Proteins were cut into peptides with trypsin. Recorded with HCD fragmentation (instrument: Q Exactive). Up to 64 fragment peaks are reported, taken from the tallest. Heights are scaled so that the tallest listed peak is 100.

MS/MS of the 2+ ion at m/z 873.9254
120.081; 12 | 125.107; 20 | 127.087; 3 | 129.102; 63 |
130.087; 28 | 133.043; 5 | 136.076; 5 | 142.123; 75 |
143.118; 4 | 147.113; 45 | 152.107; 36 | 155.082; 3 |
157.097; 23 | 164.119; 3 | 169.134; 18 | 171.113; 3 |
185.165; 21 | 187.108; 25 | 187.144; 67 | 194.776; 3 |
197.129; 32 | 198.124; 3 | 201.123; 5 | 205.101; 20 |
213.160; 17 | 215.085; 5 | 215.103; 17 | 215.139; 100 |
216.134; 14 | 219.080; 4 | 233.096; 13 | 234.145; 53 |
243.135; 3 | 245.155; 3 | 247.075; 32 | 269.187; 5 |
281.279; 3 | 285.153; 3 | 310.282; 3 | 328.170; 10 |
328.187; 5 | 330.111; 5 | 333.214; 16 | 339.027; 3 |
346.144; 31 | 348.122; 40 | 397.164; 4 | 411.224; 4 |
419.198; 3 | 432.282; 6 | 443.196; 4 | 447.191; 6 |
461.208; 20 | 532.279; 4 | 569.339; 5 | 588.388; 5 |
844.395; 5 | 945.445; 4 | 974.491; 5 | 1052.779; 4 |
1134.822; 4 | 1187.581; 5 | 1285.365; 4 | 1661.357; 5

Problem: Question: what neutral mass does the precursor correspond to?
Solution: 1745.836 Da, i.e. (m/z − 1.00728) × 2.

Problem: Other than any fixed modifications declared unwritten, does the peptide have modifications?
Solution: The answer is yes: carbamidomethylation on C10.

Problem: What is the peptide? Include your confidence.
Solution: LTMDVLETDC(cam)HVVSK, 0.99

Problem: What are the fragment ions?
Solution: y1-H2O (129.102); y1-NH3 (130.087); imm C(cam) (133.043); y1 (147.113); int. VL-CO (185.165); int. VS (187.108); a2 (187.144); b2-H2O (197.129); int. TM-CO (205.101); int. VL (213.160); int. TM-H2O (215.085); int. DV (215.103); b2 (215.139); y2-H2O (216.134); int. MD-CO (219.080); int. TM (233.096); y2 (234.145); int. LE (243.135); int. MD (247.075); b3-H2O (328.170); int. DVL (328.187); int. TMD-H2O (330.111); y3 (333.214); int. MDV (346.144); int. TMD (348.122); int. C(cam)HV (397.164); y4 (432.282); b4-H2O (443.196); int. TMDV (447.191); b4 (461.208); y5 (569.339); y7 (844.395); y8 (945.445); y10 (1187.581)

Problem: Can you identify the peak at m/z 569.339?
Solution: The peak at m/z 569.339 is y5: the last 5 residues (HVVSK), charge 1+.

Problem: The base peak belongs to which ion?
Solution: Peak at m/z 215.139, assigned b2: the first 2 residues (LT), charge 1+.

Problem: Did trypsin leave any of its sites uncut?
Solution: None were missed.

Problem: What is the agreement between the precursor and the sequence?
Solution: Referenced to the computed m/z of 873.9237, the error is +2.0 ppm.